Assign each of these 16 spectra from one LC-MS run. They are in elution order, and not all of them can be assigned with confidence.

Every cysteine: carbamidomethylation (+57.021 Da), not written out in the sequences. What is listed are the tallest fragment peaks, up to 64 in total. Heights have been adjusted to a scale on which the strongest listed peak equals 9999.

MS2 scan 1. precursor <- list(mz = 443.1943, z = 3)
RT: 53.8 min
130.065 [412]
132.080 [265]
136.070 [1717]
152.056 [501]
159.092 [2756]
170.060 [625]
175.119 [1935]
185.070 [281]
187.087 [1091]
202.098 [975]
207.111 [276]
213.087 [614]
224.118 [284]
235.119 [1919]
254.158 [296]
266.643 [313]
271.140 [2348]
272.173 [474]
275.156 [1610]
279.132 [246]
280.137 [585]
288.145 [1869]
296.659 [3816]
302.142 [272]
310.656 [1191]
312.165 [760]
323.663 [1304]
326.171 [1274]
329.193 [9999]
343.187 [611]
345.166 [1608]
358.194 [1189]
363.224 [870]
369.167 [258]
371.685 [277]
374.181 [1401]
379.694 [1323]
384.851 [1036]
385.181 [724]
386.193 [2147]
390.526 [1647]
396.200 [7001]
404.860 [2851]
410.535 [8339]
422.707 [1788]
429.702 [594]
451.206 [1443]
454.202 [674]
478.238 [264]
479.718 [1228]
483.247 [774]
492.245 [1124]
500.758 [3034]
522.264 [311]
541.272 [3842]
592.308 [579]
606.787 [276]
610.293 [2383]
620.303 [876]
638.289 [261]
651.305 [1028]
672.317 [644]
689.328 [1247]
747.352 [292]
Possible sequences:
- WS[+79.9663]KPHYDGGAK picked at isotope +2 - 25%
- none of these - 75%
Fragment annotation: 159.092 is imm(W), 224.118 is y5^2+, 374.181 is y7^2+, 422.707 is y8^2+, 478.238 is y9-17^2+, 610.293 is y6, 747.352 is y7

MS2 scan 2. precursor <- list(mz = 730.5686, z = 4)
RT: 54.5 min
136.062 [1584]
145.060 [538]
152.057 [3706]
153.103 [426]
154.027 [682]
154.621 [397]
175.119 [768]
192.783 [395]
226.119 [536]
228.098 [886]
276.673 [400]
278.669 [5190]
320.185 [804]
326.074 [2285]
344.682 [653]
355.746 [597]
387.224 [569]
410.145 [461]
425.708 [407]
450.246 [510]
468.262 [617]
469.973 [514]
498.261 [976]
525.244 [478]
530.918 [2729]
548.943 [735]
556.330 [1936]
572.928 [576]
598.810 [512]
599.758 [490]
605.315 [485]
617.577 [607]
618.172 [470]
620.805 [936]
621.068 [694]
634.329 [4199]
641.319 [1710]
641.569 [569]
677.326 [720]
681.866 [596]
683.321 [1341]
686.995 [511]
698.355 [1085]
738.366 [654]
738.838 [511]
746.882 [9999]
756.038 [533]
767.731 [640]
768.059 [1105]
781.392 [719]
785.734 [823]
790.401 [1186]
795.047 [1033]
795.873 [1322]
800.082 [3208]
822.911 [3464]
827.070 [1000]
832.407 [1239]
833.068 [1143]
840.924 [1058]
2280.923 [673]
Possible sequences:
- SGT[+79.9663]PPRQGS[+79.9663]ITSPQANEQSVT[+79.9663]PQRR - 60%
- SGT[+79.9663]PPRQGSITS[+79.9663]PQANEQSVT[+79.9663]PQRR - 10%
- SGT[+79.9663]PPRQGSIT[+79.9663]SPQANEQSVT[+79.9663]PQRR - 5%
- SGT[+79.9663]PPRQGS[+79.9663]ITSPQANEQS[+79.9663]VTPQRR - 5%
- none of these - 20%
The site of the modification is ambiguous.
Fragment annotation, taking the likeliest candidate: 145.060 is b2, 175.119 is y1, 226.119 is int(PQ), 228.098 is b3-98, 278.669 is y4^2+, 320.185 is y5-98^2+, 326.074 is b3, 530.918 is y13^3+, 556.330 is y4, 598.810 is y10-98^2+, 634.329 is y11-98^2+, 683.321 is y11^2+, 698.355 is y12-98^2+, 738.838 is y12-17^2+, 746.882 is y13-98^2+, 790.401 is y14-98^2+, 795.873 is y13^2+, 840.924 is y15-98^2+

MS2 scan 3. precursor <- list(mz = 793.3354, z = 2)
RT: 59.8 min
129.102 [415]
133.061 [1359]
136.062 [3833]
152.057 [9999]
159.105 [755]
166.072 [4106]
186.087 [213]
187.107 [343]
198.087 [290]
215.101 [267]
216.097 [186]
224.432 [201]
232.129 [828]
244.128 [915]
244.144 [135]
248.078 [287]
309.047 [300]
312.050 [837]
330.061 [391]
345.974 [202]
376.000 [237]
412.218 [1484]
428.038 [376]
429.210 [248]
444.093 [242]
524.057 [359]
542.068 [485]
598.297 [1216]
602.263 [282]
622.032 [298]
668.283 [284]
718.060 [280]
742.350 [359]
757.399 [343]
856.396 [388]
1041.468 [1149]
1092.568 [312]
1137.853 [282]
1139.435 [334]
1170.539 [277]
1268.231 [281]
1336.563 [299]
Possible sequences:
- KDS[+79.9663]VWGSGGGQQSVN - 95%
Elemental formula: C62H97N20O27P
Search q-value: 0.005
Peptide ends: one end was not made by the enzyme
Stretches of unproven order: K1-D2, S3-Q11, Q12-S13
Fragment annotation: 133.061 is y1, 215.101 is y2-17, 232.129 is y2, 244.128 is b2, 412.218 is b4-98, 429.210 is y4-18, 598.297 is b5-98, 742.350 is b7-98, 856.396 is b9-98, 1041.468 is b11-98, 1139.435 is b11

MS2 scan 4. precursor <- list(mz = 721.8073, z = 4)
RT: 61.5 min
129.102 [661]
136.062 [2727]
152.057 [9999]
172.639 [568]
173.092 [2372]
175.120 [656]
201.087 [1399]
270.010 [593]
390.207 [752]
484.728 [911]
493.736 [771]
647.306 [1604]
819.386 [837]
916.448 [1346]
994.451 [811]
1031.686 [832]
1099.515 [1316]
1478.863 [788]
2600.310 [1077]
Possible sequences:
- AETEEAAHSVSQEMSVNS[+79.9663]PTAQESQR picked at isotope +1 - 85%
- none of these - 15%
Elemental formula: C111H180N35O51PS
Stretches of unproven order: A1-E2, T3-S18, T20-A21, Q22-E23, S24-Q25
Fragment annotation: 173.092 is a2, 175.120 is y1, 201.087 is b2, 390.207 is y3, 647.306 is y5, 819.386 is y7, 916.448 is y8, 1099.515 is y10-98

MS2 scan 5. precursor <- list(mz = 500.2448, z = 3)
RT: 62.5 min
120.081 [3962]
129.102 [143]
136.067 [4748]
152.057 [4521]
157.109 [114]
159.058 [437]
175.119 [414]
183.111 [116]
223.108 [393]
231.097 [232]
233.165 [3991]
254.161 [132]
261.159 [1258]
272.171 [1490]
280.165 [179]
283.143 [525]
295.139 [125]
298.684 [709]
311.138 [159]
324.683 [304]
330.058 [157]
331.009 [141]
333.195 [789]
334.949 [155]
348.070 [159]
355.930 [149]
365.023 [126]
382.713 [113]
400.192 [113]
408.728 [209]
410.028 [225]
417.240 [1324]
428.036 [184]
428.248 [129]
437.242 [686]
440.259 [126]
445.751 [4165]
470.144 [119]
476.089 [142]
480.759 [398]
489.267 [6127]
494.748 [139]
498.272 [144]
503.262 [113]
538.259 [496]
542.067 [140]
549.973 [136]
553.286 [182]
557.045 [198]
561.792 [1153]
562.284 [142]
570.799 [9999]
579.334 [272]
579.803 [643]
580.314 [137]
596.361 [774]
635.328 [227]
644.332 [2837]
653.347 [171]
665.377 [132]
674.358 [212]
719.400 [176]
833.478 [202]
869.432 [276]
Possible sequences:
- IFYSGPAS[+79.9663]PARPR - 99%
Elemental formula: C65H100N19O20P
Peptide ends: one end was not made by the enzyme
Stretches of unproven order: I1-F2, S4-S8, P9-R11
Fragment annotation: 120.081 is imm(F), 157.109 is y1-18, 175.119 is y1, 233.165 is a2, 254.161 is y2-18, 261.159 is b2, 272.171 is y2, 283.143 is int(FY-28), 298.684 is y5^2+, 311.138 is int(FY), 333.195 is y6-98^2+, 417.240 is y8-98^2+, 445.751 is y9-98^2+, 489.267 is y10-98^2+, 538.259 is y10^2+, 570.799 is y11-98^2+, 579.334 is y5-17, 596.361 is y5, 644.332 is y12-98^2+, 665.377 is y6-98, 833.478 is y8-98

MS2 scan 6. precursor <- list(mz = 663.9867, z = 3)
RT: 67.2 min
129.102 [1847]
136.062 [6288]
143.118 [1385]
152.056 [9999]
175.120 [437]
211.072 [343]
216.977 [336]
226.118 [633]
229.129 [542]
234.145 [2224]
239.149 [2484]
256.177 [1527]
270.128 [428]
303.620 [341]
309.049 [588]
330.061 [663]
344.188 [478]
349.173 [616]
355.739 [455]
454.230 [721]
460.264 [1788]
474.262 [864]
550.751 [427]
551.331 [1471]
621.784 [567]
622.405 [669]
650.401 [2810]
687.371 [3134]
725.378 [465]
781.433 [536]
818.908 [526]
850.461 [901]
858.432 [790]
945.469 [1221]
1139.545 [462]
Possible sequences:
- VRPPTVMS[+79.9663]PSGNPQLDSK - 99%
Elemental formula: C81H137N24O30PS
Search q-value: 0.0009
Peptide ends: one end was not made by the enzyme
Stretches of unproven order: V1-R2, P3-T5, S8-P9, G11-N12, P13-L15, S17-K18
Fragment annotation: 129.102 is y1-18, 226.118 is int(PQ), 234.145 is y2, 239.149 is b2-17, 256.177 is b2, 344.188 is y6^2+, 349.173 is y3, 454.230 is int(PQLD), 474.262 is b9-98^2+, 551.331 is b5, 622.405 is a6, 650.401 is b6, 687.371 is y6, 781.433 is b7, 818.908 is y16-98^2+, 850.461 is b8-98, 858.432 is y8, 945.469 is y9

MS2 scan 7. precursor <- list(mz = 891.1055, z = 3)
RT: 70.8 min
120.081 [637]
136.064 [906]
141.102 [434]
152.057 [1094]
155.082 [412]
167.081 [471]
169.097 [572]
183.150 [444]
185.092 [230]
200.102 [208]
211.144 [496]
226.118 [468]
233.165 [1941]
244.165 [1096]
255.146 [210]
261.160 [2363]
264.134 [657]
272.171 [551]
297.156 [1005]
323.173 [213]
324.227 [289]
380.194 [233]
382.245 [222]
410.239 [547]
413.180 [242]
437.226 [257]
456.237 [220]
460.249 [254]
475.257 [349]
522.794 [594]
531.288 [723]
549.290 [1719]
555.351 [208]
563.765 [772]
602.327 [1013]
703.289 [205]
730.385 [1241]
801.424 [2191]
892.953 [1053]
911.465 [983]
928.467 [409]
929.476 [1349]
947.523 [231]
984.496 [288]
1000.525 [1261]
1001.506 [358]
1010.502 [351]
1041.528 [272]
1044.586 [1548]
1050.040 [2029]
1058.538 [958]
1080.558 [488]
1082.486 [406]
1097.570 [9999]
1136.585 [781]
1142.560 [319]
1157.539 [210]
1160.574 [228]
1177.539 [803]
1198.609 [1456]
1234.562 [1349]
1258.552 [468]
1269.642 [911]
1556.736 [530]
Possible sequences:
- MASGSAGKPTGEAASPAPASAIGGASSQPR picked at isotope +2 - 50%
- none of these - 50%
Fragment annotation: 255.146 is y2-17, 272.171 is y2, 323.173 is y6^2+, 380.194 is y8^2+, 984.496 is b23^2+, 1198.609 is y13, 1269.642 is y14

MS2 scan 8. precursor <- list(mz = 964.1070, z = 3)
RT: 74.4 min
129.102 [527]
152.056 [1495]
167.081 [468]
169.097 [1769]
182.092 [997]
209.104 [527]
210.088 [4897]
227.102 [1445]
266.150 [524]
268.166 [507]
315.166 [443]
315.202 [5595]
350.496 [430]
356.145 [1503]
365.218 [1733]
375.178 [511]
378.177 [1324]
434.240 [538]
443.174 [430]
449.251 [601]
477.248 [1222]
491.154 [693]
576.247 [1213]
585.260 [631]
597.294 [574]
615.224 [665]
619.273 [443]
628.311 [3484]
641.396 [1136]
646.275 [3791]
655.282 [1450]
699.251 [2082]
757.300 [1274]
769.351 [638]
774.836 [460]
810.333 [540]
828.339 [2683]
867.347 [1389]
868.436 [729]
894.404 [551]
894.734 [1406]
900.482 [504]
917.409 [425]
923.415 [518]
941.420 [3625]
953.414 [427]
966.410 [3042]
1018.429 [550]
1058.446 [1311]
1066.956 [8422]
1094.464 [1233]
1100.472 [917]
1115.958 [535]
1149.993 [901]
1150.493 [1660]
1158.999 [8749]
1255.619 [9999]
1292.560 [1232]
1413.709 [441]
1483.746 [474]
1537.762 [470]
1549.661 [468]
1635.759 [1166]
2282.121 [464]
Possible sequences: unknown

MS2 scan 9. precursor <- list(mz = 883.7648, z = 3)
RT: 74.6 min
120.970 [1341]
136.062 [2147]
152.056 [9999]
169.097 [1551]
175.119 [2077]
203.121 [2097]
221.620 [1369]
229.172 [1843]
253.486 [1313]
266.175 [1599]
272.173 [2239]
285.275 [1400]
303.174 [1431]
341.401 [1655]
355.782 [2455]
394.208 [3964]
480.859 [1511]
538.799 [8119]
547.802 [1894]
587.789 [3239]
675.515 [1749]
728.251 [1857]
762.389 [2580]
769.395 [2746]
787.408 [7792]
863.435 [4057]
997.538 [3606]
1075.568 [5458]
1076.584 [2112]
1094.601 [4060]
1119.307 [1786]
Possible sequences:
- PSQLQAHTPASQQT[+79.9663]PPLPPYASPR - 65%
- PSQLQAHTPAS[+79.9663]QQTPPLPPYASPR - 20%
The site of the modification is ambiguous.
Fragment annotation, taking the likeliest candidate: 169.097 is int(PA), 175.119 is y1, 272.173 is y2, 394.208 is y7^2+, 538.799 is y10-18^2+, 547.802 is y10^2+, 762.389 is b7, 769.395 is y7-18, 787.408 is y7, 863.435 is b8, 997.538 is y9, 1076.584 is y10-18, 1094.601 is y10

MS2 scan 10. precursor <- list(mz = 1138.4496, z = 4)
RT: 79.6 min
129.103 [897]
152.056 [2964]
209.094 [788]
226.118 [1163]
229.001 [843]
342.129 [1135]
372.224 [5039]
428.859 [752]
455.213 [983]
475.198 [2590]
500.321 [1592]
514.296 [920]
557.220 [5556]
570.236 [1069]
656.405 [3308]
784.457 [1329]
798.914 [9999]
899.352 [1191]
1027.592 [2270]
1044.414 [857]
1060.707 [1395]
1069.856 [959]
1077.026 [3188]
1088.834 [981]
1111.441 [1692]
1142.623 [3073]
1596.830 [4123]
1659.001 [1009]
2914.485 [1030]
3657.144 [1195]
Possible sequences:
- EPGS[+79.9663]GTES[+79.9663]DTS[+79.9663]PDFHNQENEPSQEDPEDLDGSVQGVKPQK - 15%
- EPGS[+79.9663]GTESDT[+79.9663]S[+79.9663]PDFHNQENEPSQEDPEDLDGSVQGVKPQK - 10%
- EPGS[+79.9663]GT[+79.9663]ESDTS[+79.9663]PDFHNQENEPSQEDPEDLDGSVQGVKPQK - 10%
- EPGSGTES[+79.9663]DT[+79.9663]S[+79.9663]PDFHNQENEPSQEDPEDLDGSVQGVKPQK - 5%
- none of these - 60%
The site of the modification is ambiguous.
Fragment annotation, taking the likeliest candidate: 129.103 is y1-18, 209.094 is b2-18, 226.118 is int(PQ), 342.129 is int(EDP), 372.224 is y3, 455.213 is int(PEDL), 500.321 is y4, 514.296 is y10^2+, 557.220 is int(PSQED), 656.405 is y6, 784.457 is y7, 798.914 is y15^2+, 1027.592 is y10, 1077.026 is y20^2+, 1142.623 is y11, 1596.830 is y15

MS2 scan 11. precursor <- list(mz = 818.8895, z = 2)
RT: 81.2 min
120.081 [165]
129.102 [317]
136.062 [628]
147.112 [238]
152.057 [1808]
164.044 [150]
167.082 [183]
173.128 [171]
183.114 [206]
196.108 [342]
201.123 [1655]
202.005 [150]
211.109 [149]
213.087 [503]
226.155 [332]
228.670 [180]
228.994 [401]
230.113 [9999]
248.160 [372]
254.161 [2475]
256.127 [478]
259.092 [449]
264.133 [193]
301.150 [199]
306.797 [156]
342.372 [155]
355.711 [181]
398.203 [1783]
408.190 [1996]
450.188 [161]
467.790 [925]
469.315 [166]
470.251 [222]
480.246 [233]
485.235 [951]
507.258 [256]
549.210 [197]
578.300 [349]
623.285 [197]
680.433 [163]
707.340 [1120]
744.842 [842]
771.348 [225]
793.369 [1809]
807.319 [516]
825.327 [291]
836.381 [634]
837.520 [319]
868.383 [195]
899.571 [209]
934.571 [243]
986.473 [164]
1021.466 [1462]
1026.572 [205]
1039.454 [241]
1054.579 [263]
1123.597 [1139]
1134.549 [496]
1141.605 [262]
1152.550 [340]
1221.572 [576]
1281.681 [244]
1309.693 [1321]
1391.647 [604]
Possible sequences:
- RPSFSST[+79.9663]PVISPAPN - 50%
- RPSFSS[+79.9663]TPVISPAPN - 15%
- RPS[+79.9663]FSSTPVISPAPN - 15%
- RPSFS[+79.9663]STPVISPAPN - 10%
The site of the modification is ambiguous.
Fragment annotation, taking the likeliest candidate: 120.081 is imm(F), 173.128 is int(IS-28), 183.114 is int(IS-18), 201.123 is int(IS), 213.087 is y2-17, 230.113 is y2, 254.161 is b2, 256.127 is int(SPA), 301.150 is y3, 398.203 is y4, 470.251 is b4-18, 485.235 is y5, 825.327 is b7-18, 1039.454 is b9, 1141.605 is b11-98, 1152.550 is b10, 1221.572 is b11-18, 1309.693 is b13-98

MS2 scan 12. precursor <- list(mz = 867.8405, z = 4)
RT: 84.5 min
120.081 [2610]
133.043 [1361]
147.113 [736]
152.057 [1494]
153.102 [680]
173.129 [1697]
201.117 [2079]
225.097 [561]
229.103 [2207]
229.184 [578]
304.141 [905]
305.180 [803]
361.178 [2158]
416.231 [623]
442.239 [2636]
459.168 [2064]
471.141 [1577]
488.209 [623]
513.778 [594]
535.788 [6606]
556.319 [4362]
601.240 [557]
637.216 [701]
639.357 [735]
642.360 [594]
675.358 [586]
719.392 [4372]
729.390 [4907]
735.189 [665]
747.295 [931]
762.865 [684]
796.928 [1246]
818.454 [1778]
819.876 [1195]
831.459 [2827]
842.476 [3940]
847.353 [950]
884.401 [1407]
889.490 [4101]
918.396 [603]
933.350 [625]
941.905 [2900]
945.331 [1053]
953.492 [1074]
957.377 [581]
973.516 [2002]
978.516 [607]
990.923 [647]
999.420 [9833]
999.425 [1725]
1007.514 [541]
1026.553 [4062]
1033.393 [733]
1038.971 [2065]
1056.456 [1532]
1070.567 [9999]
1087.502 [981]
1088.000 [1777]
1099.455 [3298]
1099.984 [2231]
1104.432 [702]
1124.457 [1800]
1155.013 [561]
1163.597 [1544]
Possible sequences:
- S[+79.9663]PHS[+79.9663]PS[+79.9663]PIAT[+79.9663]PPSQSSSCSDAPMLSTVHSAK - 85%
- none of these - 15%
Elemental formula: C131H214N38O60P4S2
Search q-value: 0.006
Stretches of unproven order: S1-T10, P12-A21, T26-V27, S29-A30
Fragment annotation: 133.043 is imm(C(cam)), 147.113 is y1, 304.141 is b3-98, 305.180 is y3, 442.239 is y4, 471.141 is b4-98, 535.788 is y10^2+, 642.360 is y6, 729.390 is y7, 735.189 is b6-98, 842.476 is y8, 945.331 is b8-98, 973.516 is y9, 1038.971 is y20^2+, 1070.567 is y10, 1087.502 is y21^2+, 1088.000 is y21^2+ isotope

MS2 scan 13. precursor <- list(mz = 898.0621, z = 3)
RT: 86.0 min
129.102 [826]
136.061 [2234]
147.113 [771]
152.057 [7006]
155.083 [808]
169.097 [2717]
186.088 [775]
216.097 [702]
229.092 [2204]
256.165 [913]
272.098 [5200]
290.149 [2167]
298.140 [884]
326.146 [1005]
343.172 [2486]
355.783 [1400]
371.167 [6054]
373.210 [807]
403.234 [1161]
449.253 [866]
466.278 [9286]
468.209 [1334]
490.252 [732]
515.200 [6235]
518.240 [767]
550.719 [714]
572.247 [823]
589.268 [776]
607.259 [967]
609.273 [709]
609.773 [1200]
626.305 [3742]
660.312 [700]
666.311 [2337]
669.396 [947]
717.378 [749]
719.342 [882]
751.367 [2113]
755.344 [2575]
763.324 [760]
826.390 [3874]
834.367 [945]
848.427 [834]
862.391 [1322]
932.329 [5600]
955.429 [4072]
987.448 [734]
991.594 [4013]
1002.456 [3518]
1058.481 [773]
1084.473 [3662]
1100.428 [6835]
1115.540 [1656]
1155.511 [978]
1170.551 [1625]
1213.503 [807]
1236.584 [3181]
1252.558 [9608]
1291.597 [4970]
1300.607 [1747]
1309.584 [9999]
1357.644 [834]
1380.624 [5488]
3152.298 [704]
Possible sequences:
- APES[+79.9663]PPSADPALVAGPAEEAECPPPR - 70%
- APESPPS[+79.9663]ADPALVAGPAEEAECPPPR - 15%
The site of the modification is ambiguous.
Fragment annotation, taking the likeliest candidate: 155.083 is int(GP), 169.097 is b2, 298.140 is b3, 449.253 is y4-17, 466.278 is y4, 468.209 is int(PPSAD), 609.273 is y5-17, 626.305 is y5, 719.342 is b8-98, 755.344 is y6, 826.390 is y7, 834.367 is b9-98, 932.329 is b9, 955.429 is y8, 1002.456 is b11-98, 1084.473 is y9, 1100.428 is b11, 1115.540 is b12-98, 1155.511 is y10, 1213.503 is b12, 1252.558 is y11, 1309.584 is y12, 1380.624 is y13

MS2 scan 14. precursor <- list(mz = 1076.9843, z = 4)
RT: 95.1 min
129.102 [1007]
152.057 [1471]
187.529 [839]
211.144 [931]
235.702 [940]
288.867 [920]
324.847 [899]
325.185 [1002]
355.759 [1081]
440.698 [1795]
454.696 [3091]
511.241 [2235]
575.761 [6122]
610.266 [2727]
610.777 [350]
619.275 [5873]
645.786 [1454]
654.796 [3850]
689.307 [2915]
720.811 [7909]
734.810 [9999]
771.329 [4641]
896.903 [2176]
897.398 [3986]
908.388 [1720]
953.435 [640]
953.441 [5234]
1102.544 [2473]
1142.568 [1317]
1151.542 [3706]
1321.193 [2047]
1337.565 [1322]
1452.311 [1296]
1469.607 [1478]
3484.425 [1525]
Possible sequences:
- DREGPTDHLESACPLNLPLQN[+0.9840]NHTAADMY[+79.9663]LS[+79.9663]PVRSPK - 40%
- DREGPTDHLESACPLNLPLQNN[+0.9840]HTAADMY[+79.9663]LS[+79.9663]PVRSPK - 40%
- DREGPTDHLESACPLNLPLQ[+0.9840]NNHTAADMY[+79.9663]LS[+79.9663]PVRSPK - 10%
- none of these - 10%
Fragment annotation, taking the likeliest candidate: 129.102 is y1-18, 211.144 is int(PL), 325.185 is int(PLN), 454.696 is b8^2+, 511.241 is b9^2+, 575.761 is b10^2+, 610.266 is b11-18^2+, 619.275 is b11^2+, 645.786 is b12-18^2+, 654.796 is b12^2+, 734.810 is b13^2+, 771.329 is b7, 896.903 is b16^2+, 897.398 is b16^2+ isotope, 908.388 is b8, 953.441 is b17^2+, 1151.542 is y20-98^2+, 1337.565 is y10

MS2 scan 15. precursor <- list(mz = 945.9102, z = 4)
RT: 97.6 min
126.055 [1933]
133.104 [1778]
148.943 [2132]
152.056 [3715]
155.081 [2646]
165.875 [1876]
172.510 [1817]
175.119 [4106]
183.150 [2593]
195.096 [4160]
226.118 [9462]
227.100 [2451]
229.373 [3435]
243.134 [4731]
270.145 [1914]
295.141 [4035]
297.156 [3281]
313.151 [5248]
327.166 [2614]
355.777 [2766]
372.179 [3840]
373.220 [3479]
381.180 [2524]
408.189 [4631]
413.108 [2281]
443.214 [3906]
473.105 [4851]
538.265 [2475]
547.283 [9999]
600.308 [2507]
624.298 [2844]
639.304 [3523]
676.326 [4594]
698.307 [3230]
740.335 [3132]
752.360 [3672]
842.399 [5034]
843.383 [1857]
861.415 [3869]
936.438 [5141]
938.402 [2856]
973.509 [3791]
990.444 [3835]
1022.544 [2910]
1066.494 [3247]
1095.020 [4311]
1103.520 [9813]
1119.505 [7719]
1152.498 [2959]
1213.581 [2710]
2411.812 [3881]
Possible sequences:
- IEEAPEATPQPSQPGPSS[+79.9663]PISLS[+79.9663]AEEENAEGEVSR picked at isotope +1 - 20%
- IEEAPEATPQPSQPGPSS[+79.9663]PIS[+79.9663]LSAEEENAEGEVSR picked at isotope +1 - 15%
- IEEAPEATPQPSQPGPS[+79.9663]S[+79.9663]PISLSAEEENAEGEVSR picked at isotope +1 - 15%
- IEEAPEATPQPSQPGPSSPIS[+79.9663]LS[+79.9663]AEEENAEGEVSR picked at isotope +1 - 5%
- none of these - 45%
The site of the modification is ambiguous.
Fragment annotation, taking the likeliest candidate: 175.119 is y1, 243.134 is b2, 270.145 is int(ATP), 295.141 is int(QPS-18), 313.151 is int(QPS), 327.166 is int(TPQ), 372.179 is b3, 443.214 is b4, 538.265 is int(PQPSQ), 547.283 is y5, 624.298 is int(PEATPQ), 676.326 is y6, 740.335 is b7, 843.383 is y8-18, 861.415 is y8, 990.444 is y9, 1066.494 is b10, 1119.505 is y10, 1152.498 is y22-98^2+

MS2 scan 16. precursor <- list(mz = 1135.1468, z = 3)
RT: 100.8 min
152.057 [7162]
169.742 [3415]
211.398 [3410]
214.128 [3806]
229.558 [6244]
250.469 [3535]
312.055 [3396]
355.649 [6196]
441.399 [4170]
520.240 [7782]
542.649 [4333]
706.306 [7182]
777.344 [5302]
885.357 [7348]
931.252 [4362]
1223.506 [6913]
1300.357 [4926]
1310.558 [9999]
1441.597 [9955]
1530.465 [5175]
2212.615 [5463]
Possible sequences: no peptide assigned

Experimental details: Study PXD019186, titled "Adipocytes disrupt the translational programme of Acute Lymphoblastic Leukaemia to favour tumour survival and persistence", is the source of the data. Organism: Homo sapiens. The study asks how bone marrow adipocytes change the signalling of acute lymphoblastic leukaemia cells. Nalm-6 cells were co-cultured with 3T3-L1 adipocytes or pre-adipocytes for 24 or 72 h, then profiled by label-free phosphoproteomics. There were two biological replicates per condition, each injected twice. The sample: strain: Nalm-6; material: leukaemia cells isolated from co-culture; health: acute lymphoblastic leukaemia; medium: RPMI 1640 with 10% FBS; extract: phosphopeptides (TiO2 enrichment). The enzyme used for digestion was trypsin. The peptides were measured on Q Exactive.